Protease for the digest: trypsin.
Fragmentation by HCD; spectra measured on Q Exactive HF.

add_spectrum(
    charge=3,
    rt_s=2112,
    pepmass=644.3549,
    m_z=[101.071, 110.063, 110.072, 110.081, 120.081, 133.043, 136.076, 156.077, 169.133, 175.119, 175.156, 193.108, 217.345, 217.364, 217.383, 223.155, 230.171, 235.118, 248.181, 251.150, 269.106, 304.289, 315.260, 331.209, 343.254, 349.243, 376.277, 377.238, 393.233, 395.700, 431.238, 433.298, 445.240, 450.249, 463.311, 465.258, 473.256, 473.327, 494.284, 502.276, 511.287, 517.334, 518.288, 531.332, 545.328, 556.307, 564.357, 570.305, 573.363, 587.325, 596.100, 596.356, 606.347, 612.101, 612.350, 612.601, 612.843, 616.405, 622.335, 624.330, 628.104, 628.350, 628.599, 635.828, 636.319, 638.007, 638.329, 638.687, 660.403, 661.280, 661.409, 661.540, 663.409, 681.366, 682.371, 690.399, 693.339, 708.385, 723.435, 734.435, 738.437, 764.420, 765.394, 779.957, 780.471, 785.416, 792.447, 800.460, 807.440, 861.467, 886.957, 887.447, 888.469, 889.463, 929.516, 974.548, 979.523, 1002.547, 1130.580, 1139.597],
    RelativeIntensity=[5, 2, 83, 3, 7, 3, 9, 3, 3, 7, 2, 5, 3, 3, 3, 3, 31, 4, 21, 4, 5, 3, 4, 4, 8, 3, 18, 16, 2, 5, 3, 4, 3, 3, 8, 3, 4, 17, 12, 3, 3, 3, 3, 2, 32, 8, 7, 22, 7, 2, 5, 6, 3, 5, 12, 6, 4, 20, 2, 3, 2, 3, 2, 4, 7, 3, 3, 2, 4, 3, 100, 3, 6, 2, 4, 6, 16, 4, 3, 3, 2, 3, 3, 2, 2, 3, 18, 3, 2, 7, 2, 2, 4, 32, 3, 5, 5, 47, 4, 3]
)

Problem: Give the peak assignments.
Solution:
110.072: imm(H)
136.076: imm(Y)
223.155: y2-18^2
230.171: tag ion
251.150: LH internal
269.106: HM internal
331.209: y4^2
376.277: y1
463.311: y2
465.258: y6^2
473.256: b2
564.357: y3
570.305: b8^2
635.828: b9^2
636.319: b3
638.687: prec-17^3
661.409: y4
693.339: b4
785.416: y12-18^2
792.447: y5
861.467: a6
889.463: b6
929.516: y6
974.548: a7
1002.547: b7
1139.597: b8

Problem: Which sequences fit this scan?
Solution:
1. [TMT6plex]-NEYGPVLHMPTSK[TMT6plex], 99%

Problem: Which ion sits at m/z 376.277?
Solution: The ion at m/z 376.277 is y1, corresponding to the last residue (K), charge 1+.

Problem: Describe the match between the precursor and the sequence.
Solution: Error in ppm: +2.1 (calculated m/z 644.3535).

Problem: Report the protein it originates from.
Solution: Pleiotropic regulator 1 (Plrg1, Q9WUC8), residues 50 to 62.